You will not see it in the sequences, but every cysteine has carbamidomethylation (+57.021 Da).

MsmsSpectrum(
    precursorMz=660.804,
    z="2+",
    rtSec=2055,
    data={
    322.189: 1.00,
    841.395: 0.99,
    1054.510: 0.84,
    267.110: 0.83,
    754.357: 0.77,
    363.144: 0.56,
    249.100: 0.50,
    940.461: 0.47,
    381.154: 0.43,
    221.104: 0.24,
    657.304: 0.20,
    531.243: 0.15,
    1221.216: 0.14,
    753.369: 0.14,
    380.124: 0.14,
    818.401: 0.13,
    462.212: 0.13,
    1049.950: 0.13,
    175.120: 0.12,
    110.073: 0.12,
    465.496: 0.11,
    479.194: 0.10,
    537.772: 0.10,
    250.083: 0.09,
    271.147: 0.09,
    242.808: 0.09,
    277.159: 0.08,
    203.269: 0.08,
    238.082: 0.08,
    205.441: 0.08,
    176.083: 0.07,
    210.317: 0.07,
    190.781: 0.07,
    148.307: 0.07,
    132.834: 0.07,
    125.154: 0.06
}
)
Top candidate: EHNVSPGYN(deam)FR
Confidence in the match: 0.99
Not ruled out: none in contention
Formula: C58H81N17O19
Theoretical neutral mass: 1319.5895 Da
Bond coverage: 7 of 10
Source protein: P2X purinoceptor 4 (P2RX4, Q99571)
Species: Homo sapiens
Neutral mass: 1319.593 Da
Explained peaks: 110.073: immonium H, 175.120: y1, 249.100: b2-18, 267.110: b2, 322.189: y2, 363.144: b3-18, 381.154: b3, 462.212: b4-18, 657.304: y5, 754.357: y6, 841.395: y7, 940.461: y8, 1054.510: y9

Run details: Species sampled: Homo sapiens. The peptide ions were fragmented by HCD.